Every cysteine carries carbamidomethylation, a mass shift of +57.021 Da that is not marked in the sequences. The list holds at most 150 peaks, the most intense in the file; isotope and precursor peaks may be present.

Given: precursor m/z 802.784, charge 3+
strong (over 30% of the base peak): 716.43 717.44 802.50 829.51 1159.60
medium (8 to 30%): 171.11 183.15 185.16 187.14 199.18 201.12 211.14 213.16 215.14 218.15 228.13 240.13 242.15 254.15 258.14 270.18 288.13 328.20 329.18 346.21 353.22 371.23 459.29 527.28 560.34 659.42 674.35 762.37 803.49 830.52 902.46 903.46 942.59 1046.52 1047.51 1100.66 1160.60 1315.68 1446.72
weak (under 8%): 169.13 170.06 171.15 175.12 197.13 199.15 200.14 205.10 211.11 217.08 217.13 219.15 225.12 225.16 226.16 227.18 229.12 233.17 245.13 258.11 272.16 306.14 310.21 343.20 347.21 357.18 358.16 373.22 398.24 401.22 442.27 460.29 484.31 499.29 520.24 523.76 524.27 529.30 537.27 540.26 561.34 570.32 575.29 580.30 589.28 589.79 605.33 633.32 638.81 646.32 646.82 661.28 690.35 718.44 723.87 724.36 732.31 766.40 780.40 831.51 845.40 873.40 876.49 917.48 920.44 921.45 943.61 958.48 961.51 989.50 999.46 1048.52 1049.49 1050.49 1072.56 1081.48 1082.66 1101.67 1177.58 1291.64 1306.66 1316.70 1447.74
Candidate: AVVQEFKDELFGTLIGVTLQAK
Estimated confidence: 0.99
Mods: none | Molecular formula: C111H180N26O33 | Theoretical neutral mass: 2405.3206 Da | Bonds covered: 17 of 21 | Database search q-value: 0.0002 | From protein: Sphingomyelin phosphodiesterase (DPMN_009325, A0A9D4RXY7) | Location: 145-166 | Protein's organism: Dreissena polymorpha | Observed mass: 2405.330 Da | Order not fixed by the main ion series: A1-V2, K7-D8, G12-T13, A21-K22
Identified fragments: y7+ 716.43, y8+ 829.51, b10+ 1159.60, y7+ iso1 717.44, y5+ 560.34, b2+ 171.11, y8+ iso1 830.52, b9+ 1046.52, internal-VQ 228.13, b10+ iso1 1160.60, y6+ 659.42, y4+ 459.29, internal-FGT-H2O 288.13, y3-NH3+ 329.18, y3+ 346.21, y3-H2O+ 328.20, internal-TL 215.14, internal-GVT 258.14, y11+ 1100.66, b13-H2O+ 1446.72, y2+ 218.15, b3+ 270.18, y2-NH3+ 201.12, y9+ 942.59, b6+ 674.35, internal-GVT-H2O 240.13, internal-LI-CO 199.18, b5+ 527.28, internal-LQ 242.15, internal-TL-CO 187.14, internal-IGVT 371.23, internal-VQE 357.18, b11+ 1306.66, b13-H2O+ iso1 1447.74, internal-VV-CO 171.15, y5+ iso1 561.34, y11+ iso1 1101.67, b14-H2O++ 780.40, internal-QE 258.11, y11-H2O+ 1082.66, internal-TLQ 343.20, y5-NH3++ 272.16, a5+ 499.29, internal-TL-H2O 197.13, b4+ 398.24, internal-LI 227.18, b9++ 523.76, y7+ iso2 718.44, internal-FG 205.10, b13-NH3++ 724.36, internal-FGT 306.14, internal-EFKD 520.24, b8+ 917.48, y2-H2O+ 200.14, y4-NH3+ 442.27, b13-H2O++ 723.87, internal-VV 199.15, b10++ 580.30

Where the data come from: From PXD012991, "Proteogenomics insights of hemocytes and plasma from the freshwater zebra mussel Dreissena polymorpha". Source organism: Dreissena polymorpha. The proteins underwent trypsin digestion. The experiment used Q Exactive as its mass spectrometer.